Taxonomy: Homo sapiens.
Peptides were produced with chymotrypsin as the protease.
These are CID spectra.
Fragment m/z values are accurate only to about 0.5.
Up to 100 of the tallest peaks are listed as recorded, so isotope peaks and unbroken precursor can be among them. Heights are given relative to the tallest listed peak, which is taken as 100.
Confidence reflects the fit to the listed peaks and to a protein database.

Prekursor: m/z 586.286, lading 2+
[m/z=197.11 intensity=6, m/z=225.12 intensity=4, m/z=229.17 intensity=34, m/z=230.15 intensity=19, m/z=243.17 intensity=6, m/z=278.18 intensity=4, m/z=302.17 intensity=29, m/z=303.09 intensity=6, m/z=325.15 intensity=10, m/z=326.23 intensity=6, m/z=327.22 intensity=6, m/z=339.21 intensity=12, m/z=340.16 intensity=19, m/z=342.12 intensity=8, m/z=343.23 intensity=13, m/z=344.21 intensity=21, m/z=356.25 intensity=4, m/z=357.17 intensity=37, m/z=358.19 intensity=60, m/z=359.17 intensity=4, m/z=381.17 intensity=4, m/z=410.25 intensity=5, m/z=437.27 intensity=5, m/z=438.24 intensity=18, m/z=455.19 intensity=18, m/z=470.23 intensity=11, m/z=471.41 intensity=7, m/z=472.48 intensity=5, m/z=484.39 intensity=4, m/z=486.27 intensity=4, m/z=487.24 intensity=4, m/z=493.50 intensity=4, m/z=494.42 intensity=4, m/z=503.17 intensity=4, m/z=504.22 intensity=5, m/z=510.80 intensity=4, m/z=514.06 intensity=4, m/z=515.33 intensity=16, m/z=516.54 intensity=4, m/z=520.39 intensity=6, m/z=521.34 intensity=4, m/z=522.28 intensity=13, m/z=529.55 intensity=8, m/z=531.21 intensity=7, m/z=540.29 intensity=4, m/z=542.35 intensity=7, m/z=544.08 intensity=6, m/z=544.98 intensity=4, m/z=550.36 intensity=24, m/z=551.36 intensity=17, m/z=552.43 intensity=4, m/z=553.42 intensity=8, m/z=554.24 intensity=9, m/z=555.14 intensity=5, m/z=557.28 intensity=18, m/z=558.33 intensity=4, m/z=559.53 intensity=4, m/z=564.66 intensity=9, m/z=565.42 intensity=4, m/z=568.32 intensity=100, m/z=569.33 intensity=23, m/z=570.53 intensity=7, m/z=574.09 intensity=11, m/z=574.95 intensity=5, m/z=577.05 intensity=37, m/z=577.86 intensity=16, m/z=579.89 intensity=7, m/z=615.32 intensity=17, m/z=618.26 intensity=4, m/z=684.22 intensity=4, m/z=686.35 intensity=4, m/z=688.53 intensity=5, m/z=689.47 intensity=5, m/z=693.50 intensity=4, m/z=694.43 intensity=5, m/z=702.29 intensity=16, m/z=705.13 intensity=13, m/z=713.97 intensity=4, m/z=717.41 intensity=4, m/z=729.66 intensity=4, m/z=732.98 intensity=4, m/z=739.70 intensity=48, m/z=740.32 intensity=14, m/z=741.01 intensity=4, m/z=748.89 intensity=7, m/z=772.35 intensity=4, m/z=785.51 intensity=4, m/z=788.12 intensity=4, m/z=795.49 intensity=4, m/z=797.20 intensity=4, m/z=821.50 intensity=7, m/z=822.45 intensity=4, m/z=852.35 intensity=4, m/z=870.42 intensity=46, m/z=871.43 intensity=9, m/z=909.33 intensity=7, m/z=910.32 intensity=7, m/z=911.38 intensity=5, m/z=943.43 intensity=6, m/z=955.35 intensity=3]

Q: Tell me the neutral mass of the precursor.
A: From (m/z − 1.00728) × 2 we get 1170.557 Da.

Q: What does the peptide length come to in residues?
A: A total of 10 residues.

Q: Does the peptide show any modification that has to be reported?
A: No reportable modification.

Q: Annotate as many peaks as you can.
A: 302.17: y2; 470.23: y4; 557.28: y5; 686.35: y6; 943.43: y8; 229.17: b2; 357.17: b3; 486.27: b4; 615.32: b5; 702.29: b6; 870.42: b8; 339.21: b3-H2O; 340.16: b3-NH3; 577.05: precursor-H2O²⁺; 558.33: y5 iso1; 871.43: b8 iso1

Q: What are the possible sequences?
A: LDKEESPAPW, 99%

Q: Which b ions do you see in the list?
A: b2, b3, b4, b5, b6 and b8.